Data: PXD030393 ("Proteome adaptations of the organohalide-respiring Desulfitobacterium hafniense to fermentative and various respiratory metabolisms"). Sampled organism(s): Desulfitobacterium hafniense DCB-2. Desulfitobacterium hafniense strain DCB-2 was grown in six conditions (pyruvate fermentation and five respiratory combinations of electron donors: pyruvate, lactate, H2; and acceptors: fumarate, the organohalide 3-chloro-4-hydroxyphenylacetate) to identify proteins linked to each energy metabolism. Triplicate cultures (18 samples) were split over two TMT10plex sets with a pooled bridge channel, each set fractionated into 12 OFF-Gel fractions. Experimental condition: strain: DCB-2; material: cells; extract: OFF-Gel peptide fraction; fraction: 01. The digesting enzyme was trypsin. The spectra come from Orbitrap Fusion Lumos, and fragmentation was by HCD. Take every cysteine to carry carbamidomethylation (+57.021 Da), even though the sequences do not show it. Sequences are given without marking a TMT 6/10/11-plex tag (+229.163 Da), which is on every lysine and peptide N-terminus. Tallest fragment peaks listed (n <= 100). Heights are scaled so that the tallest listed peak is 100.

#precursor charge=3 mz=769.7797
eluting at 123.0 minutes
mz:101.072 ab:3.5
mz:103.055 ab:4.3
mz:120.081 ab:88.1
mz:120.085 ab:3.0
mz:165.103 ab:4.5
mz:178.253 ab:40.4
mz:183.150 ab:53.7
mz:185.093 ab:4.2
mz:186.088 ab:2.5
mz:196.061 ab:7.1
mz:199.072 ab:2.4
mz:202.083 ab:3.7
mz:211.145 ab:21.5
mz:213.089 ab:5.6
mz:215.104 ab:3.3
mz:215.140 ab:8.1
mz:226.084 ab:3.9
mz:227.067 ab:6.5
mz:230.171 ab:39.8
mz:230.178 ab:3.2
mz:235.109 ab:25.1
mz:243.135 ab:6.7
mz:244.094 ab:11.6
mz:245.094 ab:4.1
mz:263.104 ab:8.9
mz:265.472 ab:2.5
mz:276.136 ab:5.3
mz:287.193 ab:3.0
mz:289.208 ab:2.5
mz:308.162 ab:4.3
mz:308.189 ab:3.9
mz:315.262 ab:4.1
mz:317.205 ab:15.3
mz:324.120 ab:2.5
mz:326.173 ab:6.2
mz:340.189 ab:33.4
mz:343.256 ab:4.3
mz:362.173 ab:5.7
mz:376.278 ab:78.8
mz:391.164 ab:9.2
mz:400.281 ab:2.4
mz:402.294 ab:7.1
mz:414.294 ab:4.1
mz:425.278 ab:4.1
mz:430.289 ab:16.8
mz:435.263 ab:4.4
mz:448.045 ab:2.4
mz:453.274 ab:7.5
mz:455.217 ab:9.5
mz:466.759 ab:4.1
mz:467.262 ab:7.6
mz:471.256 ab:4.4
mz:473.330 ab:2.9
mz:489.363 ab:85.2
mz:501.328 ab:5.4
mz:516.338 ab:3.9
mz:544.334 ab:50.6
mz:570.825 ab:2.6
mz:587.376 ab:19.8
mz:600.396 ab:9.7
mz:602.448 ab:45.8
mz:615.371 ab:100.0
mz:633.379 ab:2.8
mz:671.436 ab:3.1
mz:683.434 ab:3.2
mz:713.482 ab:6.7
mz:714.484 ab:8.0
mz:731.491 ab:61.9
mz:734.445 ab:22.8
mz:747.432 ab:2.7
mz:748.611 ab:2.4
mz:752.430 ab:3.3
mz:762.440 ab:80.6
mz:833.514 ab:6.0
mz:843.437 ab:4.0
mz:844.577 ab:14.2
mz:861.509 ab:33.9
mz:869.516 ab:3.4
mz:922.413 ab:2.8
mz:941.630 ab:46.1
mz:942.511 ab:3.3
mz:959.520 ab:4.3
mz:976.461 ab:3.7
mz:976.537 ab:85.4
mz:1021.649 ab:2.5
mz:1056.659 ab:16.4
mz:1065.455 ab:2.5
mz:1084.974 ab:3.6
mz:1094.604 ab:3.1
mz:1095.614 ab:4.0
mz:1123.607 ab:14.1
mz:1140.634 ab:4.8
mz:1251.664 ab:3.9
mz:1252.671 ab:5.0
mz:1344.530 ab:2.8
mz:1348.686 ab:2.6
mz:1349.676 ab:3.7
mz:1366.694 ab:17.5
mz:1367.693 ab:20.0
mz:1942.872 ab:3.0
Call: SINAFVDFQDPIEIIK
Certainty: 99%
Calculated monoisotopic mass: 2306.2928 Da
Backbone bonds with an ion: 15 of 15
Protein: D-lactate dehydrogenase (cytochrome) (Dhaf_3228, B8G1J4)
Precursor neutral mass: 2306.317 Da
Termini: one end was not made by the enzyme
Order not shown by the fragments: none
Labelled peaks:
376.278  y1 +K
489.363  y2 +I
602.448  y3 +I
731.491  y4 +E
844.577  y5 +I
941.630  y6 +P
1056.659  y7 +D
317.205  b1 +S
430.289  b2 +I
544.334  b3 +N
615.371  b4 +A
762.440  b5 +F
861.509  b6 +V
976.537  b7 +D
1123.607  b8 +F
1251.664  b9 +Q
1366.694  b10 +D
713.482  y4-H2O
1348.686  b10-H2O
1349.676  b10-NH3
289.208  a1
402.294  a2
516.338  a3
587.376  a4
734.445  a5
833.514  a6
1095.614  a8
183.150  internal PI-CO
185.093  internal DP-CO
186.088  internal NA
211.145  internal PI
213.089  internal DP
215.104  internal VD
215.140  internal IE-CO
235.109  internal DF-CO
243.135  internal IE
244.094  internal QD
263.104  internal DF
276.136  internal FQ
326.173  internal DPI
340.189  internal PIE
362.173  internal FVD
391.164  internal DFQ
453.274  internal PIEI
455.217  internal DPIE
101.072  imm(Q)
120.081  imm(F)
230.171  tag ion
1252.671  b9 isotope
1367.693  b10 isotope